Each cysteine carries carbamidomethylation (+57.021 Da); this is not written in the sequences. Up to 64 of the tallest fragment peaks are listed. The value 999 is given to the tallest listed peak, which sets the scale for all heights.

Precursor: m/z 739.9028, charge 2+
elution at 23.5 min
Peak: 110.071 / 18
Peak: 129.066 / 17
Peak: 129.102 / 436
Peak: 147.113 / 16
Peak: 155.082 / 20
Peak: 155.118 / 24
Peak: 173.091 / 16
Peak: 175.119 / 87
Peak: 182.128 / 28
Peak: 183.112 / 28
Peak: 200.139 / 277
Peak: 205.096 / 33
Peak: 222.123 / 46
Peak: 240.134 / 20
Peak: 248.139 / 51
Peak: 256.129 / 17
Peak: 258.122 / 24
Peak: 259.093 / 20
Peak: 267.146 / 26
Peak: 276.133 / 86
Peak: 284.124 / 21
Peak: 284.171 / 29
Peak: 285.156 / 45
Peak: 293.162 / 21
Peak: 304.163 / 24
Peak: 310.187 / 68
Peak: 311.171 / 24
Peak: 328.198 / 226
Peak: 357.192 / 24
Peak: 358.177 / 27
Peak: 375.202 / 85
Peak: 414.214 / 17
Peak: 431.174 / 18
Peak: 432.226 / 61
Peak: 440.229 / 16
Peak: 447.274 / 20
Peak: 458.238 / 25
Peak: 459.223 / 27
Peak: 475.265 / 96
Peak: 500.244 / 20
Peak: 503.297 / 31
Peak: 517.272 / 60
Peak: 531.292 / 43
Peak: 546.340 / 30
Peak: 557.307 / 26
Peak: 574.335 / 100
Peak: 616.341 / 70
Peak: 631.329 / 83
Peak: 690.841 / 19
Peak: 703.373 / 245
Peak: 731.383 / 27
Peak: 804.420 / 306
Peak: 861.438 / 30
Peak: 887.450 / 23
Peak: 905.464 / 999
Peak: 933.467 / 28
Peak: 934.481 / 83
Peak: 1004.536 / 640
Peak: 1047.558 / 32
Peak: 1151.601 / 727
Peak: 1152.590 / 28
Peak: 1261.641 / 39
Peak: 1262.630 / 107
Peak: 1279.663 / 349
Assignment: AKQFVTTSVNVER, 99%
Calculated mass: 1477.7889 Da; Error: +1.5 ppm; Intensity explained: 79%; Bond coverage: 10 of 12; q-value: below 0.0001; Protein match: Dihydroneopterin aldolase/epimerase domain-containing protein (SMACR_04808, A0A8S8ZRG6); Neutral mass: 1477.791 Da; Order taken from the database: A1-K2, N10-V11
What each peak is: 175.119 (y1), 304.163 (y2), 517.272 (y4), 616.341 (y5), 703.373 (y6), 804.420 (y7), 905.464 (y8), 1004.536 (y9), 1151.601 (y10), 1279.663 (y11), 200.139 (b2), 328.198 (b3), 475.265 (b4), 574.335 (b5), 500.244 (y4-NH3), 887.450 (y8-H2O), 1261.641 (y11-H2O), 1262.630 (y11-NH3), 631.329 (y11-H2O++), 182.128 (b2-H2O), 183.112 (b2-NH3), 310.187 (b3-H2O), 311.171 (b3-NH3), 458.238 (b4-NH3), 557.307 (b5-NH3), 447.274 (a4), 546.340 (a5), 731.383 (precursor-NH3++), 248.139 (int QF-CO), 276.133 (int QF), 375.202 (int QFV), 503.297 (int KQFV)

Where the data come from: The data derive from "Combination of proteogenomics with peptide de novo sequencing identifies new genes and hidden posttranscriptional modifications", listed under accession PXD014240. The sample was obtained from Sordaria macrospora. Recorded for this sample: strain: R19027 (wild type); genotype: wild type; genome: PRJNA391581; material: mycelium; time: 7 days; medium: BMM liquid medium; method: trypsin digestion, pH 8. The enzyme used for digestion was trypsin.